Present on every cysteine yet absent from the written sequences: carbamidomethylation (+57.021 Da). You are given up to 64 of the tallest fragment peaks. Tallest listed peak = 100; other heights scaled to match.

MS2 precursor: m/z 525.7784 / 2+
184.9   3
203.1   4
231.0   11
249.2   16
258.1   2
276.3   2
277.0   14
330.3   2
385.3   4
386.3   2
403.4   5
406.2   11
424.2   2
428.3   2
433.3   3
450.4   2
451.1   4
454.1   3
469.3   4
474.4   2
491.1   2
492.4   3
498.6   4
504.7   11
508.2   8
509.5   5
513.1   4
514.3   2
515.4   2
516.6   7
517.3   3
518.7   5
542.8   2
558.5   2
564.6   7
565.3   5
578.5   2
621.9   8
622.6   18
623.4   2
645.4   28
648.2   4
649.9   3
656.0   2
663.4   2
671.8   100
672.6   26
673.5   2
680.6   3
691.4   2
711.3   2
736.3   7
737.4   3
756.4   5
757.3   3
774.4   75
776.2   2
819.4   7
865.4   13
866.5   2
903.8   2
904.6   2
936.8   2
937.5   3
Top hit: LYEIEQQK
Reliability: near certain
Molecular formula: C47H75N11O16 | Monoisotopic mass: 1049.5393 Da | Precursor error: +2.8 ppm | Backbone bonds with an ion: 5 of 7 | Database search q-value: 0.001 | Residues the ladder does not order: I4-E5
Annotated peaks: 249.2 a2 | 277.0 b2 | 403.4 y3 | 406.2 b3 | 645.4 y5 | 648.2 b5 | 756.4 y6-H2O | 774.4 y6 | 904.6 b7 | 937.5 y7

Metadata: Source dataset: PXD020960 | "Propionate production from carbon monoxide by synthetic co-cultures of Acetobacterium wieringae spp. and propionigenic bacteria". The study covers Acetobacterium wieringae and Anaerotignum neopropionicum DSM 3847. Recorded for this sample: strain: Acetobacterium wieringae strain JM + Anaerotignum neopropionicum DSM 3847; material: cell pellet; treatment: carbon monoxide with 20 mM acetate; medium: basal medium with 1 mM formate, 0.1 g/L yeast extract, 20 mM acetate, CO/N2/CO2 (50:30:20) headspace; time: day 15; extract: SDS lysate, in-gel trypsin digest; fraction: gel slice 2. Protease used: trypsin. Acquisition: CID on LTQ Orbitrap. Low-resolution MS/MS; allow 0.5 m/z on fragment masses.